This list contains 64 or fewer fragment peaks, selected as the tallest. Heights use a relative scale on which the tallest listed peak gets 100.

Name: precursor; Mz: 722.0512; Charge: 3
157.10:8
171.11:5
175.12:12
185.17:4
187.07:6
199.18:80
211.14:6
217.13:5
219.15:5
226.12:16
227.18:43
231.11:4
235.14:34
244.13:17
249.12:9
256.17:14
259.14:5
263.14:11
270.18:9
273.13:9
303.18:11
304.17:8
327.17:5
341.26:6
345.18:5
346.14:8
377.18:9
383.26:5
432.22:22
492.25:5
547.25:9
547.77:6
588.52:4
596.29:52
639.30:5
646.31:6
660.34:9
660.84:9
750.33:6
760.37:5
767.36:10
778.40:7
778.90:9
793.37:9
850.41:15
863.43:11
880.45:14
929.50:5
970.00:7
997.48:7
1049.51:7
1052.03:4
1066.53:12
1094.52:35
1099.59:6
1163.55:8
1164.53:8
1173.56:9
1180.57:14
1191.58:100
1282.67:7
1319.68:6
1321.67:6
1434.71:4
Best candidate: LIVGVFTDKPPFGFVN[Deamidated]EAGR (almost certain)
Modified residues: deamidation on N16
Calculated monoisotopic mass: 2163.1364 Da
Backbone bonds with an ion: 13 of 19
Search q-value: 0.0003
Measured neutral mass: 2163.132 Da
Labelled peaks: 1191.58 y11, 199.18 a2, 596.29 y11^2+, 227.18 b2, 1094.52 y10, 432.22 y4, 244.13 int DK, 850.41 y8, 256.17 int VGV, 175.12 y1, 303.18 y3, 547.25 y5, 270.18 int IVG, 660.84 y12^2+ iso1, 660.34 y12^2+, 1173.56 y11-H2O, 249.12 int FT, 157.10 int VG, 304.17 int GVF, 997.48 y9, 1319.68 y12, 646.31 y6, 547.77 y10^2+, 383.26 b4, 345.18 int TDK, 327.17 int TDK-H2O, 492.25 int FTDK, 231.11 int FT-H2O, 1434.71 y13

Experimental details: Proteins were cut into peptides with trypsin. Instrument: Q Exactive, HCD.